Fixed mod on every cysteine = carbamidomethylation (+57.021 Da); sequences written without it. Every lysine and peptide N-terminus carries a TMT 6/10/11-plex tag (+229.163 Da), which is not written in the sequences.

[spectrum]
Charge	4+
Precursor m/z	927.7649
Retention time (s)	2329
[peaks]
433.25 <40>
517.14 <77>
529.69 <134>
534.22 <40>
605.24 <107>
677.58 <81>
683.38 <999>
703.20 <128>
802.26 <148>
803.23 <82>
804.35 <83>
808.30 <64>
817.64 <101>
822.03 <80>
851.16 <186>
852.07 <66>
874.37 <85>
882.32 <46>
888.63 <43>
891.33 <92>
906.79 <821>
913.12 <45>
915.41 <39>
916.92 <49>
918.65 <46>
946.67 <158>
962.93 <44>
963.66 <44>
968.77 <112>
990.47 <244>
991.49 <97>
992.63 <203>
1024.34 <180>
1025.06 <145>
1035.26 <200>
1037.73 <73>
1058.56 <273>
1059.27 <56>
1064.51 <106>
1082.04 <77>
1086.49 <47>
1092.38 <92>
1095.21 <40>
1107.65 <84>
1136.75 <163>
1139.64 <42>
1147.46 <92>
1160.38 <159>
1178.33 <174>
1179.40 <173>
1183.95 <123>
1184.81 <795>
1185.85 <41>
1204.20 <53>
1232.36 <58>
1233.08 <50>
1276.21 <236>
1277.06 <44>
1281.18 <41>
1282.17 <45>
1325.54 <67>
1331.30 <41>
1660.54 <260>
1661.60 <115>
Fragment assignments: y2 433.25; y3 534.22; y4 605.24; y6 804.35; y7 891.33; y8 990.47; y13++ 817.64; y15++ 1024.34; y15+++ 683.38; y16++ 1082.04; y17++ 1147.46; y18++ 1204.20; y19++ 1233.08; y20++ 1276.21; y20+++ 851.16; y21++ 1325.54; y25+++ 1064.51; y26+++ 1107.65; y27+++ 1136.75; b3 517.14; b4 703.20; b5 802.26; b7++ 529.69; b17++ 1095.21; b20+++ 906.79; b23+++ 992.63; b24+++ 1035.26; y7-NH3 874.37; b5 M+1 803.23; y8 M+1 991.49
Proposed peptide: ASEWVQQVSGLMDGKGGGKDVSAQATGK
P(correct): 0.99
Alternatives: n/a
Monoisotopic mass: 3707.0124 Da; Mass error: +4.9 ppm; Explained intensity: 57%; Cleavages seen: 21 of 27; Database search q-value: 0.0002; Protein match: Alanine--tRNA ligase, cytoplasmic (AARS1, P49588); Organism: Homo sapiens; Measured neutral mass: 3707.030 Da; Stretches of unproven order: G14-K15, G18-D20, G27-K28

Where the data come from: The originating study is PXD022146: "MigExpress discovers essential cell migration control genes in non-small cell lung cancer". Biological source: Homo sapiens. Experimental condition: material: cultured cells (cell lysate); medium: RPMI with 10% FBS. Digestion: trypsin. MS instrument: Orbitrap Fusion Lumos | fragmentation: CID. Fragment tolerance: 0.5 m/z.